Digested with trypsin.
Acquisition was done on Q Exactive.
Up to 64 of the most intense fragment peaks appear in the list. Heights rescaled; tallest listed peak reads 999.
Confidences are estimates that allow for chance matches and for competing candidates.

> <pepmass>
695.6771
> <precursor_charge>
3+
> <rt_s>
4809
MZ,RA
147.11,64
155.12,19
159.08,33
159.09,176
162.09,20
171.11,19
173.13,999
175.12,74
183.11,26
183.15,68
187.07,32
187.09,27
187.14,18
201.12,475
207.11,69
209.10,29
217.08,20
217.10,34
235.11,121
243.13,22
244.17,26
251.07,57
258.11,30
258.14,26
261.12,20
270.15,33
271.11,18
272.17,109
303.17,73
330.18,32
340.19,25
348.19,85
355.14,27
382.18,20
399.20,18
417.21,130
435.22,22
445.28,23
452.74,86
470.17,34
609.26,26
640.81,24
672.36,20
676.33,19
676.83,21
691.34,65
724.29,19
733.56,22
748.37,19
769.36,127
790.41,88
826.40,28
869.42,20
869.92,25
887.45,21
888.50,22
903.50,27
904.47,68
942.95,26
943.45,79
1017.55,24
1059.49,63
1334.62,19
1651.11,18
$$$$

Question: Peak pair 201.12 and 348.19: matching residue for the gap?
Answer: The gap comes to 147.07. The residue that fits is phenylalanine (F), residue mass 147.07.

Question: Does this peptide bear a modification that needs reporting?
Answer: No.

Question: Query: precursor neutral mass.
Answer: 2084.009 Da, found by subtracting 1.00728 from the m/z and multiplying the difference by 3.

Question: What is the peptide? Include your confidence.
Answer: SLFSIGEAGFGDSQFNRPR, probability 99%

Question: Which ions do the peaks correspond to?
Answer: 159.08: internal GE-CO; 171.11: internal IG; 173.13: a2; 175.12: y1; 183.11: b2-H2O; 187.07: internal GE; 201.12: b2; 207.11: internal FS-CO; 217.10: internal FS-H2O; 235.11: internal FS; 258.11: internal GEA; 258.14: internal SIG; 272.17: y2; 330.18: b3-H2O; 348.19: b3; 417.21: b4-H2O; 435.22: b4; 452.74: y7^2+; 640.81: y11^2+; 672.36: y5-NH3; 676.33: y12^2+; 676.83: y12^2+ iso1; 769.36: y14^2+; 869.42: y16^2+; 869.92: y16^2+ iso1; 887.45: y7-NH3; 904.47: y7; 942.95: y17^2+; 1059.49: y9-NH3; 1334.62: y12-NH3

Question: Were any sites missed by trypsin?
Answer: Count: 0.